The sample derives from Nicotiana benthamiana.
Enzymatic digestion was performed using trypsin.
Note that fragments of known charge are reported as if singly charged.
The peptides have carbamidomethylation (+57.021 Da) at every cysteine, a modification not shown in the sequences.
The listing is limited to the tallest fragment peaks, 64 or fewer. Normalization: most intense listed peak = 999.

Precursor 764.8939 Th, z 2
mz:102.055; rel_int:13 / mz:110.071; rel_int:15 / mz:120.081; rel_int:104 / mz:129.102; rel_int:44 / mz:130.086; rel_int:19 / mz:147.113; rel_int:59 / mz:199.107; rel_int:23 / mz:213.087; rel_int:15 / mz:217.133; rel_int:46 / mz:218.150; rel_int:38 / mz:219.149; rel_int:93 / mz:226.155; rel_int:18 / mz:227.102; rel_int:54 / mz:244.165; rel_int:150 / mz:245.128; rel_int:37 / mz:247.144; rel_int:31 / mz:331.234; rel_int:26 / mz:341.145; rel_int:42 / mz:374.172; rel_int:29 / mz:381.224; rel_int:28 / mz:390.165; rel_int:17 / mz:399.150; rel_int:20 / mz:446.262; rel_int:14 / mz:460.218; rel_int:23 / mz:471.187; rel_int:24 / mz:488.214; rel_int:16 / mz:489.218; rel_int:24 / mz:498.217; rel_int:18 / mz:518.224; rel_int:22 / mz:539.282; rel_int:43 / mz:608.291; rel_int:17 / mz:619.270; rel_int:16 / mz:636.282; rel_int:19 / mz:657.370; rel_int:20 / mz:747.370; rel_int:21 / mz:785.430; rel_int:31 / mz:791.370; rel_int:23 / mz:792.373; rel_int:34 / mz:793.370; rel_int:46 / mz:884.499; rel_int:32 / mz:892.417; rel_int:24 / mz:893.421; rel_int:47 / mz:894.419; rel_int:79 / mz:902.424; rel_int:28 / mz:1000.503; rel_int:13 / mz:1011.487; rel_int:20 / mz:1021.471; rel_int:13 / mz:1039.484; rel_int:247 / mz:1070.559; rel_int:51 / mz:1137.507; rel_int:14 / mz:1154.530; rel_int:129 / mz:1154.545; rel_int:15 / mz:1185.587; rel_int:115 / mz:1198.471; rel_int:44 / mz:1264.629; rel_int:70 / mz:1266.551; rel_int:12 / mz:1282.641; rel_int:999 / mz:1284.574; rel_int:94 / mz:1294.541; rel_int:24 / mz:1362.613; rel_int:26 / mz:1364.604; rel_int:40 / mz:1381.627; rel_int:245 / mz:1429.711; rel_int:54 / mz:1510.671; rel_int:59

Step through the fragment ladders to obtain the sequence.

The precursor's neutral mass is 1527.773 Da, given m/z 764.8939 and charge 2+.

For the y series, read from the C-terminus and start from water plus a proton (19.018):
y1 147.113: +128.095 = K
y2 244.165: +97.052 = P
y3 381.224: +137.059 = H
y5 657.370: +276.146 = a gap (could be L/I + Y, in either order)
y6 785.430: +128.060 = Q
y7 884.499: +99.069 = V
y ion 1070.559: +186.060 = a gap (could be W, or A + D, or E + G, in either order)
y ion 1185.587: +115.028 = possibly D
y ion 1282.641: +97.054 = P
y ion 1429.711: +147.070 = F
Last y ion to MH+: 99.07 = V

Result: VFP[115.028][186.060]VQ[276.146]HPK, incomplete where a mass is shown.

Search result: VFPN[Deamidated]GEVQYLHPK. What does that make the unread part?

115.028: N[Deamidated], 115.027 by calculation
186.060: GE, 186.064 by calculation
276.146: YL, 276.147 by calculation
Peptide mass: 1527.772 Da (calculated).

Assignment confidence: secure, 99%
Assignments:
* 102.06 = immonium E
* 110.07 = immonium H
* 120.08 = immonium F
* 129.10 = y1-H2O
* 130.09 = y1-NH3
* 147.11 = y1
* 213.09 = internal PN[Deamidated]
* 217.13 = internal FP-CO
* 219.15 = a2
* 226.16 = y2-H2O
* 244.17 = y2
* 245.13 = internal FP
* 247.14 = b2
* 381.22 = y3
* 399.15 = internal PN[Deamidated]GE
* 498.22 = internal PN[Deamidated]GEV
* 657.37 = y5
* 785.43 = y6
* 884.50 = y7
* 1070.56 = y9
* 1185.59 = y10
* 1264.63 = y11-H2O
* 1282.64 = y11
* 1429.71 = y12